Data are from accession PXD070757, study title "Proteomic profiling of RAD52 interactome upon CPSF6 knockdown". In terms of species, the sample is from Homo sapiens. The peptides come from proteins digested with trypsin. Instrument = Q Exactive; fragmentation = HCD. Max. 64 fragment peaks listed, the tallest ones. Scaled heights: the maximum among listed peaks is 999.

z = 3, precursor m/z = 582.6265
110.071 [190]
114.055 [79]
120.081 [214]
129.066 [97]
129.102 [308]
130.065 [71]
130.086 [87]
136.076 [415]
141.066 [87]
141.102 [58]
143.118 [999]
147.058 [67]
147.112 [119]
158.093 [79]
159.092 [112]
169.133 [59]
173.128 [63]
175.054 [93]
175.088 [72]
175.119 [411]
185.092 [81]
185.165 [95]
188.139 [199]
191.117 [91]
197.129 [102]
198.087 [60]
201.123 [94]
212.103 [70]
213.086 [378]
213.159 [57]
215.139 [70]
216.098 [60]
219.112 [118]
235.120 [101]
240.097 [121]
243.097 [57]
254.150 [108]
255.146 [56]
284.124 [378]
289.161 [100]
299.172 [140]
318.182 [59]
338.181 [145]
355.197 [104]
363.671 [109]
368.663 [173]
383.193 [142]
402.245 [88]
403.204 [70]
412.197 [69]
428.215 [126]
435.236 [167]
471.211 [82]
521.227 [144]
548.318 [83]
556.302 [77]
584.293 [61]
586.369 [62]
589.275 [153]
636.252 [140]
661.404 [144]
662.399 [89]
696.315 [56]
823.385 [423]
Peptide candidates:
#1 (+57.02)-LQELPDAVPHGEMPR (fair, 75%)
Neutral mass: 1744.858 Da
Fragment assignments:
- y1, 175.12
- y5, 589.28
- y6++, 363.67
- y7, 823.39
- y7++, 412.20
- b2, 299.17
- b3, 428.22
- y1-NH3, 158.09
- y2-NH3, 255.15
- a1, 143.12
- internal-PDA, 284.12
- internal-PDAV, 383.19
- imm(H), 110.07